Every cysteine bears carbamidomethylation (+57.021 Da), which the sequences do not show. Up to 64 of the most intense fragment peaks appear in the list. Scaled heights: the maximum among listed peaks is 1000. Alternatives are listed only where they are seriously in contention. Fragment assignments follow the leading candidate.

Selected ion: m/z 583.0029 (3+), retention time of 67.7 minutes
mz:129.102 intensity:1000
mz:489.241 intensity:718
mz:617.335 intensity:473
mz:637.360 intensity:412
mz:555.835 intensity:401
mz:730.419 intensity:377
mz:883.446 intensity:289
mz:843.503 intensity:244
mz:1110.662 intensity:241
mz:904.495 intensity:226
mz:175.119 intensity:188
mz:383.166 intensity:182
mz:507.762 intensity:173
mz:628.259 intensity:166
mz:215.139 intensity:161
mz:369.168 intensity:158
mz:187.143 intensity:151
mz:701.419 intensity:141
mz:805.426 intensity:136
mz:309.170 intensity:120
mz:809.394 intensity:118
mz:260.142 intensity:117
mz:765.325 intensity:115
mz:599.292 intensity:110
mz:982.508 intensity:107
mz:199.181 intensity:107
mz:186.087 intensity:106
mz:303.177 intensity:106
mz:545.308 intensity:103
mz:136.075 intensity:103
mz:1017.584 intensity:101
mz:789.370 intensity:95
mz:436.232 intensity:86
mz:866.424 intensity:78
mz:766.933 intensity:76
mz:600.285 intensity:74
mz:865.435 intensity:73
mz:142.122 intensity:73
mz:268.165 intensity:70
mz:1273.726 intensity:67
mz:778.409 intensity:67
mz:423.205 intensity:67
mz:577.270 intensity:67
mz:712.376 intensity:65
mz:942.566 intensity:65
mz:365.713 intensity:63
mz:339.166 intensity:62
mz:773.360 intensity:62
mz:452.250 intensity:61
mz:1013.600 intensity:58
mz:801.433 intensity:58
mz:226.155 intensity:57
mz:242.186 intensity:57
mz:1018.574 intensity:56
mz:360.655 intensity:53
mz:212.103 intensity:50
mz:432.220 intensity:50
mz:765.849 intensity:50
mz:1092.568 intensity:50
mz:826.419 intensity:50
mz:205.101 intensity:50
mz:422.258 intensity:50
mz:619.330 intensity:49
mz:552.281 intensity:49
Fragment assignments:
- y1 +R, 175.119
- y3 +GA, 303.177
- y4 +E, 432.220
- y5 +G, 489.241
- y6 +K, 617.335
- y6 2+, 309.170
- y7 +L, 730.419
- y7 2+, 365.713
- y8 +I, 843.503
- y8 2+, 422.258
- y9 +V, 942.566
- y10 +A, 1013.600
- y11 +P, 1110.662
- y11 2+, 555.835
- y12 +Y, 1273.726
- y12 2+, 637.360
- y13 2+ +K, 701.419
- y14 2+ +M, 766.933
- y15 3+ +T, 545.308
- b2 +LT, 215.139
- b7, 805.426
- b8 +V, 904.495
- b9 +I, 1017.584
- b5-H2O, 619.330
- a2, 187.143
- internal LK, 242.186
- internal MK, 260.142
- internal PAV, 268.165
- internal MKY, 423.205
- imm(Y), 136.075
Peptide call: LTMKYPAVILKGEGAR (99%)
Mods: none
Formula: C79H135N21O21S
Calculated monoisotopic mass: 1745.9862 Da
Bonds covered: 14 of 15
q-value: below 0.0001
Taxon: Bacillus atrophaeus

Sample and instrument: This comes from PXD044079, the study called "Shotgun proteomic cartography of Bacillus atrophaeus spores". Sample organism: Bacillus atrophaeus ATCC 9372. The sample: strain: ATCC 9372; material: spores; extract: SDS-PAGE single band, trypsin digest. Protein cleavage by trypsin. Instrument for these spectra: Q Exactive HF.